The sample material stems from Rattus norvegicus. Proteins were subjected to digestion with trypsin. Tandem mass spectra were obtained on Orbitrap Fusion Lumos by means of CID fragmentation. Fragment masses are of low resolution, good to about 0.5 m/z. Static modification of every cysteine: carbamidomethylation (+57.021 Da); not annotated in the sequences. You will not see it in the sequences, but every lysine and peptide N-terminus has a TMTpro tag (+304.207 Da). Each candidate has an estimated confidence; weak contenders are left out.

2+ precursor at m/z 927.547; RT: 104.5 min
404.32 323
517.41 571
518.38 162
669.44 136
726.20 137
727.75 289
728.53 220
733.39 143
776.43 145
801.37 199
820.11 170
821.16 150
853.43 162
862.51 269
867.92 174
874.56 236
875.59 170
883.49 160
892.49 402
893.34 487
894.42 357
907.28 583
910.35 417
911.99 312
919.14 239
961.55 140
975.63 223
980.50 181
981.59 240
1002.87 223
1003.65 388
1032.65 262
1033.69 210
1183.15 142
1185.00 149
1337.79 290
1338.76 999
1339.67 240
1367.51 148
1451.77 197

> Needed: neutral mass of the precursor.
Subtract 1.00728 from the m/z and multiply the result by 2: 1853.079 Da.

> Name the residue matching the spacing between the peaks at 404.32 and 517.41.
The two peaks differ by 113.09; this matches leucine or isoleucine (L/I), residue mass 113.08.

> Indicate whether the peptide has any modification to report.
None.

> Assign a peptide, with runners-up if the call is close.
{"VIPLFSPQCGK": "98%"}

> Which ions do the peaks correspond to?
mz,ion
404.32,b(1)
517.41,b(2)
518.38,b(2) M+1
669.44,y(9)(2+)
726.20,y(10)(2+)
874.56,b(5)
875.59,b(5) M+1
893.34,y(5)
894.42,y(5) M+1
961.55,b(6)
980.50,y(6)
1337.79,y(9)

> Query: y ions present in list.
y5, y6, y9 and y10.